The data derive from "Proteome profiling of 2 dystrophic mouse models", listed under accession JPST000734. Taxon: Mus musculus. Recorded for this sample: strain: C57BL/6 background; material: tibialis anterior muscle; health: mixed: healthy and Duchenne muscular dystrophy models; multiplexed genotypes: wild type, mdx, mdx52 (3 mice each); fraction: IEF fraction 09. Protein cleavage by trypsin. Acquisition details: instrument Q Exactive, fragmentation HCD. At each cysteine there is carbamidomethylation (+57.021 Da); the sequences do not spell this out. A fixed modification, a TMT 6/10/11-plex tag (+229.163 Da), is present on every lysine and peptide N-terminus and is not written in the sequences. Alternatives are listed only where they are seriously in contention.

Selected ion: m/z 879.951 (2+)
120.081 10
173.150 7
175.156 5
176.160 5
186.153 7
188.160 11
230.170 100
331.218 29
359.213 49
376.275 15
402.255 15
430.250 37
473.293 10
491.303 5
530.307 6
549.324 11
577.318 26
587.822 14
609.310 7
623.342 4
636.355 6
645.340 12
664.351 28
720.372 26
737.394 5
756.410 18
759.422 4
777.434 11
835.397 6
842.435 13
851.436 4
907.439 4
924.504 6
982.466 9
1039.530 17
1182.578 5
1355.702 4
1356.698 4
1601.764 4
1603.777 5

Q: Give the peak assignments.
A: y5 (720.372), y6 +D (835.397), y7 +F (982.466), y9 +SL (1182.578), b1 +E (359.213), b2 +A (430.250), b3 +F (577.318), b4 +S (664.351), b5 +L (777.434), b6 +F (924.504), b7 +D (1039.530), b9²⁺ +KD (756.410), b11²⁺ +GD (842.435), b5-H2O (759.422), a1 (331.218), a2 (402.255), a3 (549.324), a4 (636.355), int DK (473.293), int DKDG (645.340), imm(F) (120.081), cleaved tag (230.170)

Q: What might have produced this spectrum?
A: {"EAFSLFDKDGDG": "99%"}

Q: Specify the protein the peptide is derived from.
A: Calmodulin-1 (Calm1, P0DP26), residues 15 to 26 (shared; other genes: 2).

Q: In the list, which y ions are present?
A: y5, y6, y7 and y9.

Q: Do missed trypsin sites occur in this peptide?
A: 1 missed: after K8.

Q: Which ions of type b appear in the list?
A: b1, b2, b3, b4, b5, b6, b7, b9 and b11.